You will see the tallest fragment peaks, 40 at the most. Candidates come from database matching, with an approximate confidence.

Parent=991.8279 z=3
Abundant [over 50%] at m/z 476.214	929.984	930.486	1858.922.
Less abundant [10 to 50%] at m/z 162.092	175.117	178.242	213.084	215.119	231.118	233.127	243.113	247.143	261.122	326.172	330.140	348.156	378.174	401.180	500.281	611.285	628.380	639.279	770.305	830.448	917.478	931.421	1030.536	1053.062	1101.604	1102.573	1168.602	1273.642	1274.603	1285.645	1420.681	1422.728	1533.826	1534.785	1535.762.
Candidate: [+42.0106]-FASAGYMVFVPDILFGDAISSDKPIDR (fairly high, 90%)
Formula: C137H205N31O41S
Theoretical neutral mass: 2972.4630 Da
Error: -0.4 ppm
Matched intensity: 81%
Backbone bonds with an ion: 16 of 26
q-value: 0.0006
Observed mass: 2972.462 Da
Fragment matches:
a1 162.092
y1 175.117
internal MV 231.118
a2 233.127
b2-H2O 243.113
internal VF 247.143
b2 261.122
internal PDI 326.172
b3-H2O 330.140
b3 348.156
b4-H2O 401.180
b5 476.214
y4 500.281
a6 611.285
y5 628.380
b6 639.279
b7 770.305
y7 830.448
y8 917.478
y17 2+ 929.984
y17 2+ M+1 930.486
y9 1030.536
y19 2+ 1053.062
y10 1101.604
y20 2+ 1102.573
y12 1273.642
y13 1420.681
b14-H2O 1535.762
y17 1858.922

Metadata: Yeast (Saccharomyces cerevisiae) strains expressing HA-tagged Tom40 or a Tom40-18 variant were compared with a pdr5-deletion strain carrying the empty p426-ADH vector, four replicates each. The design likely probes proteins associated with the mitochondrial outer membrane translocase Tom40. Sample details: organism: Saccharomyces cerevisiae. Digestion: trypsin. Acquired with HCD fragmentation.